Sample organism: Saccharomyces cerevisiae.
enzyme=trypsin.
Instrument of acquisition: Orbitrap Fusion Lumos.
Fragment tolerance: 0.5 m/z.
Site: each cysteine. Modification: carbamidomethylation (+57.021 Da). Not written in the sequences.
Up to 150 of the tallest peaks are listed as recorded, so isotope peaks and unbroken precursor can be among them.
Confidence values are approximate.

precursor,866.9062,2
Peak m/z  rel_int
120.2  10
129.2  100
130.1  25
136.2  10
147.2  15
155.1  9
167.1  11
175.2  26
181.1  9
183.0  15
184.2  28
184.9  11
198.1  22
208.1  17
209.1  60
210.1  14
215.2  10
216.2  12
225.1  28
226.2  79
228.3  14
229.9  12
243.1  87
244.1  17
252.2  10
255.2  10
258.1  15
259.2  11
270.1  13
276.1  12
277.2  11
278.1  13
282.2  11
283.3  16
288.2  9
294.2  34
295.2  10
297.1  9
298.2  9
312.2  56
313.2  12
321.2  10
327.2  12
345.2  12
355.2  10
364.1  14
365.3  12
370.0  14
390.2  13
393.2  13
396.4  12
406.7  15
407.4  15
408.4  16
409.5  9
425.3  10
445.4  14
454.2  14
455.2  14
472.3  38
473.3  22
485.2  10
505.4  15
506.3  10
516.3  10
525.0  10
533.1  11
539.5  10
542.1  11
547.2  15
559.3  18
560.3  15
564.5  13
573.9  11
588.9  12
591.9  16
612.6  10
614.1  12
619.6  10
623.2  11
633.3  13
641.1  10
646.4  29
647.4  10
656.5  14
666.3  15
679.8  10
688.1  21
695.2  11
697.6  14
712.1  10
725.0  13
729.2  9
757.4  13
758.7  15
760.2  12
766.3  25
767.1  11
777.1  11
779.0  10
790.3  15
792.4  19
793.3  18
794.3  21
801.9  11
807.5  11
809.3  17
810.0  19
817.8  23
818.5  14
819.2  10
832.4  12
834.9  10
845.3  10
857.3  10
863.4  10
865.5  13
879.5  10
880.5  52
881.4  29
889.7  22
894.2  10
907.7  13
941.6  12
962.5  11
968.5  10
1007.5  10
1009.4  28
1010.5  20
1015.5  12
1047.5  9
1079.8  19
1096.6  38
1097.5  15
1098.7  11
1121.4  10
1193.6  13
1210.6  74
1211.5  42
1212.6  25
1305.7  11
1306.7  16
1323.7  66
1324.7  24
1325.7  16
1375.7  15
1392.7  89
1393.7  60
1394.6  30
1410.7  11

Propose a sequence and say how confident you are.
NKS[+79.9663]INSESFSSPSLR
Estimated probability: 99%

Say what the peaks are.
ion	m/z
y1	175.2
y2	288.2
y4	472.3
y5	559.3
y6	646.4
y8	880.5
y10	1096.6
y11	1210.6
y12	1323.7
b2	243.1
y8-NH3	863.4
y11-NH3	1193.6
y12-H2O	1305.7
y12-NH3	1306.7
y13-H3PO4	1392.7
b2-NH3	226.2
b3-H3PO4	312.2
b3-NH3	393.2
b4-H3PO4	425.3
a2	215.2
imm. F	120.2
y6 isotope	647.4
y8 isotope	881.4
y10 isotope	1097.5
y11 isotope	1211.5
y12 isotope	1324.7
y13-H3PO4 isotope	1393.7

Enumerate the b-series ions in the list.
b2.

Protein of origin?
Uncharacterized protein YLR257W (YLR257W, Q06146), residues 119 to 133.

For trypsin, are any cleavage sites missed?
Uncut after K2; total 1.